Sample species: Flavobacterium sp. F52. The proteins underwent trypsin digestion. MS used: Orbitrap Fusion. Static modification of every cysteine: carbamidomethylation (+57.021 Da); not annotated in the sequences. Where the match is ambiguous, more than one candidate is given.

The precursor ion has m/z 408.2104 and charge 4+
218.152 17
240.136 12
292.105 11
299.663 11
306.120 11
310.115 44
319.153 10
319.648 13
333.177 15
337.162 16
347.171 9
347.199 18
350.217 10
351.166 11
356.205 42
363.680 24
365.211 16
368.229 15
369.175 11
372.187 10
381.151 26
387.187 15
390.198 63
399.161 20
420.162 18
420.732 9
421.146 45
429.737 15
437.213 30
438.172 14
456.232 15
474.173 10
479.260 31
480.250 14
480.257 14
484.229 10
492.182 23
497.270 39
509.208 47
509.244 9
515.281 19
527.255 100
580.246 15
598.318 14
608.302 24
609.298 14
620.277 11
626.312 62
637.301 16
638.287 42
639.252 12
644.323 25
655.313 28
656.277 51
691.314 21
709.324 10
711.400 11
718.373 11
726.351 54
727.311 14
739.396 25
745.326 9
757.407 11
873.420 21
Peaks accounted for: 218.15 (y(2)); 240.14 (b(2)-H2O); 310.12 (internal-HGD); 319.15 (y(6)-H2O^2); 319.65 (y(6)-NH3^2); 333.18 (y(3)); 337.16 (internal-AQH); 347.17 (internal-FAQ); 363.68 (y(7)^2); 368.23 (b(3)-H2O); 369.18 (internal-KEE-H2O); 372.19 (y(4)-H2O); 381.15 (internal-HGDA); 387.19 (internal-KEE); 390.20 (y(4)); 437.21 (y(8)^2); 438.17 (internal-QHGD); 479.26 (b(8)-H2O^2); 484.23 (internal-FAQH); 497.27 (b(4)-H2O); 509.24 (y(5)-H2O); 515.28 (b(4)); 527.26 (y(5)); 626.31 (b(5)-H2O); 637.30 (y(6)-H2O); 638.29 (y(6)-NH3); 644.32 (b(5)); 655.31 (y(6)); 709.32 (y(7)-NH3); 726.35 (y(7)); 739.40 (b(6)-H2O); 757.41 (b(6)); 873.42 (y(8))
Match: EKKEEIFAQHGDAK (near certain, 99%)
Chemical formula: C71H112N20O24
Calculated mass: 1628.8158 Da
Mass error: -2.0 ppm
Matched intensity: 60%
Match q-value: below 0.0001